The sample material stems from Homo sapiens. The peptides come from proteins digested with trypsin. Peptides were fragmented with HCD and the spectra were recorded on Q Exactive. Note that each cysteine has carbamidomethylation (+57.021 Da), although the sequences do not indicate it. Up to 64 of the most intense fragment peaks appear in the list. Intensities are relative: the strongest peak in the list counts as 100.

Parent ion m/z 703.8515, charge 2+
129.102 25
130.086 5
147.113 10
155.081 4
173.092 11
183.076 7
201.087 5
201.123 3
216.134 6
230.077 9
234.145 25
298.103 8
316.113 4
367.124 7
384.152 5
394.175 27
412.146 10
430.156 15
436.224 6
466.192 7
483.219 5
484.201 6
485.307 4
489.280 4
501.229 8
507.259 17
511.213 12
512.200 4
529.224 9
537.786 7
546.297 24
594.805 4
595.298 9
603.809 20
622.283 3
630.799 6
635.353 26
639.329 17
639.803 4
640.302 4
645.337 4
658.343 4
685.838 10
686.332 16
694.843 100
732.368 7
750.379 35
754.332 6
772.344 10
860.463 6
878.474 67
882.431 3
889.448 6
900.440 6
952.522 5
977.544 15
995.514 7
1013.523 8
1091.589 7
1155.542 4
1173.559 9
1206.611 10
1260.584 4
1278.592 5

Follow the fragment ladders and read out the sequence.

Precursor m/z = 703.8515, charge = 2+, neutral mass = 1405.688 Da.

y ladder, read from the C-terminal end, beginning with water plus a proton (19.018):
y1 147.113: +128.095 = K
y2 234.145: +87.032 = S
y3 394.175: +160.030 = C(+57.02)
y4 507.259: +113.084 = L/I
y5 635.353: +128.094 = K
y6 750.379: +115.026 = D
y7 878.474: +128.095 = K
y8 977.544: +99.070 = V
y9 1091.589: +114.045 = N
y10 1206.611: +115.022 = D
Interval from the last y ion to the full peptide (MH+): 200.08 = tentatively A + E, order unknown

Start at 1.007 (a proton) and follow the b series from the N-terminus:
b2 201.087: +200.080 = tentatively A + E, order unknown
b3 316.113: +115.026 = D
b4 430.156: +114.043 = N
b5 529.224: +99.068 = V
b7 772.344: +243.120 = tentatively D + K, or G + W, or R + S, order unknown
b8 900.440: +128.096 = K
b9 1013.523: +113.083 = L/I
b10 1173.559: +160.036 = C(+57.02)
b11 1260.584: +87.025 = S
MH+ less water exceeds the last b ion by 128.10, corresponding to K

That gives <200.080>DNVKDKLCSK; these steps do not settle the rest. Leu and Ile weigh the same, so both are written L.

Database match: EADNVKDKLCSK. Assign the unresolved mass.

200.080: EA, 200.080 by calculation
Calculated mass 1405.687 Da; observed 1405.688 Da.

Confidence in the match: 99%
Assignments:
147.113: y1
234.145: y2
394.175: y3
507.259: y4
635.353: y5
750.379: y6
878.474: y7
977.544: y8
489.280: y8^2+
1091.589: y9
546.297: y9^2+
1206.611: y10
603.809: y10^2+
639.329: y11^2+
201.087: b2
316.113: b3
430.156: b4
529.224: b5
772.344: b7
900.440: b8
1013.523: b9
1173.559: b10
1260.584: b11
630.799: b11^2+
129.102: y1-H2O
130.086: y1-NH3
216.134: y2-H2O
732.368: y6-H2O
860.463: y7-H2O
537.786: y9-NH3^2+
594.805: y10-H2O^2+
595.298: y10-NH3^2+
183.076: b2-H2O
298.103: b3-H2O
412.146: b4-H2O
511.213: b5-H2O
512.200: b5-NH3
754.332: b7-H2O
882.431: b8-H2O
995.514: b9-H2O
1155.542: b10-H2O
622.283: b11-NH3^2+
173.092: a2
501.229: a5
694.843: precursor-H2O^2+
230.077: internal DN
485.307: internal KDKL